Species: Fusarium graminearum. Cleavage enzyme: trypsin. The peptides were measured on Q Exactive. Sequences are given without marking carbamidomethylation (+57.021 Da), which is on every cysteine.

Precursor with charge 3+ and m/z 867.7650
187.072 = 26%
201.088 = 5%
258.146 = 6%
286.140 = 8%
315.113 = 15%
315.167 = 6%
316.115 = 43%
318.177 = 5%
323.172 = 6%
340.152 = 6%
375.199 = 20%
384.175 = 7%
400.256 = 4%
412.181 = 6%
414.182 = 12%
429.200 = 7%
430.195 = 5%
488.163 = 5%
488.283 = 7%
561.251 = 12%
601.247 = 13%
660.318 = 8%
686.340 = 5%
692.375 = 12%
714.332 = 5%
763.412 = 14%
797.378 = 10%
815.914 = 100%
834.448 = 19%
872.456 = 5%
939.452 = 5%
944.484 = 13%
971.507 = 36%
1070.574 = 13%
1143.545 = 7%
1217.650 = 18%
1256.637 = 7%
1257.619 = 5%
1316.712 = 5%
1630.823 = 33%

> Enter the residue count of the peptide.
Peptide length = 26 residues.

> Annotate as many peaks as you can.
{"y3 +GNK": 318.177, "y4 +G": 375.199, "y5 +I": 488.283, "y7 +GF": 692.375, "y8 +A": 763.412, "y9 +A": 834.448, "y10 +H": 971.507, "y11 +V": 1070.574, "y12 +F": 1217.650, "y13 +V": 1316.712, "y16 +PGC": 1630.823, "y16(2+)": 815.914, "y17(2+) +I": 872.456, "y19(2+) +SG": 944.484, "b2 +DA": 187.072, "b3 +E": 316.115, "b4 +L": 429.200, "b6 +DG": 601.247, "b7 +I": 714.332, "a7": 686.340, "internal AE": 201.088, "internal GIS": 258.146, "internal LDG": 286.140, "internal PGC": 315.113, "internal GISG": 315.167, "internal PGCV": 414.182, "internal PGCVF": 561.251, "internal PGCVFV": 660.318}

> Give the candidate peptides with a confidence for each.
#1 DAELDGISGIPGCVFVHAAGFIGGNK (99%)

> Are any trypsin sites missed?
None.